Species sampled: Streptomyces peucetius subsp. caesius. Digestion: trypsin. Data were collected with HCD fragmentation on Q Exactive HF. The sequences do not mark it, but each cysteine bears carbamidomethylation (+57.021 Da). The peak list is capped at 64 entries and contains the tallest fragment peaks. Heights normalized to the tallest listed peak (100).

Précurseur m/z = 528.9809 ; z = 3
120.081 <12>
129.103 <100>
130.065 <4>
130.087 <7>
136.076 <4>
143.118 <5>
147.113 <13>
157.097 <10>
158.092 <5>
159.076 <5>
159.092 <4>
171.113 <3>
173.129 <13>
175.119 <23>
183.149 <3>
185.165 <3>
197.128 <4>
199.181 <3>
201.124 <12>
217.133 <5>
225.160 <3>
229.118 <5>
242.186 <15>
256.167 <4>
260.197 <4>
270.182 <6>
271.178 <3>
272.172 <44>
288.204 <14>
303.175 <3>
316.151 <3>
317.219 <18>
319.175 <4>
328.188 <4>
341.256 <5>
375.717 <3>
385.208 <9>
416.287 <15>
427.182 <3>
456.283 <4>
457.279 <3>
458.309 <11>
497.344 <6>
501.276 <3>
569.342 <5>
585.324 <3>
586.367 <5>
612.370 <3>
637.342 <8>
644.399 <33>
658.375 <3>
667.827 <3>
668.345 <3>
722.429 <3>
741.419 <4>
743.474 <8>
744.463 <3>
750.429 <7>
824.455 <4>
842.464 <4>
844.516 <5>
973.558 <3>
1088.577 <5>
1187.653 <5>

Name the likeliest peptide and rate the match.
1) GVLKVN[Deamidated]ETVDIVGIK (confidence 99%)

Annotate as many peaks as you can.
147.113 [y1+], 260.197 [y2+], 317.219 [y3+], 416.287 [y4+], 644.399 [y6+], 743.474 [y7+], 844.516 [y8+], 973.558 [y9+], 1088.577 [y10+], 1187.653 [y11+], 658.375 [y12++], 157.097 [b2+], 270.182 [b3+], 497.344 [b5+], 612.370 [b6+], 741.419 [b7+], 842.464 [b8+], 585.324 [b11++], 130.087 [y1-NH3+], 824.455 [b8-H2O+], 129.103 [a2+], 242.186 [a3+], 143.118 [internal-GI-CO], 171.113 [internal-GI], 173.129 [internal-TV-CO], 201.124 [internal-TV], 229.118 [internal-DI], 316.151 [internal-TVD], 328.188 [internal-VDI], 341.256 [internal-VLK], 385.208 [internal-DIVG], 456.283 [internal-LKVN[Deamidated]]

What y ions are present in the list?
y1, y2, y3, y4, y6, y7, y8, y9, y10, y11 and y12.

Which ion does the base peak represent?
Ion a2+ is the peak at m/z 129.103: the first 2 residues (GV), charge 1+, minus CO.

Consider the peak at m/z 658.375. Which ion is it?
The peak at m/z 658.375 is the ion y12++, which here means the last 12 residues (KVNETVDIVGIK), charge 2+.

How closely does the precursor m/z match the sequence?
Using the theoretical m/z of 528.9784, one obtains an error of +4.7 ppm.